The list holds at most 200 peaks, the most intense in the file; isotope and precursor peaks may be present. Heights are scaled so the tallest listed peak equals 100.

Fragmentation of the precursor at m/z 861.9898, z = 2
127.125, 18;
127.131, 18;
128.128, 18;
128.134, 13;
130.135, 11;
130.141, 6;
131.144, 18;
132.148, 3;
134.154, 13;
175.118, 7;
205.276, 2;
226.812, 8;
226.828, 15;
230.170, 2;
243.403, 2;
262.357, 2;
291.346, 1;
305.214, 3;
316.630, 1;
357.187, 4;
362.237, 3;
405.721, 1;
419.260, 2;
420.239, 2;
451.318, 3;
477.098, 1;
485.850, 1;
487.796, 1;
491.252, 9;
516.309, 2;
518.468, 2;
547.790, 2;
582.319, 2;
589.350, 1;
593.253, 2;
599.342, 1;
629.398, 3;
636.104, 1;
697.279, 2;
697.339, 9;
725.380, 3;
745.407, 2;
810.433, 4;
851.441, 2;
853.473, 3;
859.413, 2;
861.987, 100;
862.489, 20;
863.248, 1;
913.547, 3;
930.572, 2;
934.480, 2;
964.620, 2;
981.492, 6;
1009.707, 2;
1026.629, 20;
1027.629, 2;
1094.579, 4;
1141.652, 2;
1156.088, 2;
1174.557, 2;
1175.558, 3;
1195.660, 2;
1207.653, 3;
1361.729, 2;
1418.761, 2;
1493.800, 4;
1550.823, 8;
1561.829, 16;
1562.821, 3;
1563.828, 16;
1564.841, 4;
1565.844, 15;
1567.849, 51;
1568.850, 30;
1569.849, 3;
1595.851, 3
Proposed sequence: [+304.2071]-GGYDINGLILVER - 99%
Modified residues: a TMTpro tag on the N-terminus | Calculated monoisotopic mass: 1721.9637 Da | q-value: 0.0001 | Observed mass: 1721.965 Da | Stretches of unproven order: N6-G7, L10-E12
Fragment ions:
y1	175.12
y4	516.31
y5	629.40
y8	913.55
y9	1026.63
y10	1141.65
y12	1361.73
b1	362.24
b2	419.26
b3	582.32
b4	697.34
b5	810.43
b7	981.49
b8	1094.58
b9	1207.65
precursor-NH3++	853.47
precursor++	861.99
intact tag	305.21
reporter ion	127.13
reporter ion	127.13
reporter ion	128.13
reporter ion	128.13
reporter ion	130.14
reporter ion	130.14
reporter ion	131.14
reporter ion	132.15
reporter ion	134.15
precursor++ iso1	862.49
y9 iso1	1027.63

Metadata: Peptides were generated by digestion with trypsin. Spectra were acquired on Orbitrap Fusion Lumos.